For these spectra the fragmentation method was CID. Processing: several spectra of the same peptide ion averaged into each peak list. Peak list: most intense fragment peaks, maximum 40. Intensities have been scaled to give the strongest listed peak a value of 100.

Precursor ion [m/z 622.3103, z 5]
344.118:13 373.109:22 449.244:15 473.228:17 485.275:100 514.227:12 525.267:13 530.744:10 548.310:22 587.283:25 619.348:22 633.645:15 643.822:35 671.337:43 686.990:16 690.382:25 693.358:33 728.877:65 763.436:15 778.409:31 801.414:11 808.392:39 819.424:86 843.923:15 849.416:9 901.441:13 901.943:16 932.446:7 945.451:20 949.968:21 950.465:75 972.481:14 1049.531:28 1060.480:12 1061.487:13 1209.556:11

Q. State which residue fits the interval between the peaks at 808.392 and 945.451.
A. The match is histidine (H): gap 137.059, residue mass 137.059.

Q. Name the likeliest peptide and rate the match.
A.
1. TPLHVAAEMVC(+57.02)PDMVAVLLDHHADPNVR - confident, 99%

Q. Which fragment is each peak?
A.
PDM internal	344.12
C(+57.02)PD internal	373.11
b4	449.24
y8^2	473.23
y4	485.28
PDMVA internal	514.23
b10^2	525.27
y9^2	530.74
b5	548.31
y10^2	587.28
b6	619.35
y17^3	633.65
y11^2	643.82
y6	671.34
y18^3	686.99
b7	690.38
y12^2	693.36
y13^2	728.88
y14^2	778.41
b8-18	801.41
y7	808.39
b8	819.42
y15^2	843.92
y16^2	901.44
y16^2 M+1	901.94
b9-18	932.45
y8	945.45
y17^2	949.97
b9	950.47
b10	1049.53
y9	1060.48
y9 M+1	1061.49
b11	1209.56

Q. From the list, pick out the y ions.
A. y4, y6, y7, y8, y9, y10, y11, y12, y13, y14, y15, y16, y17 and y18.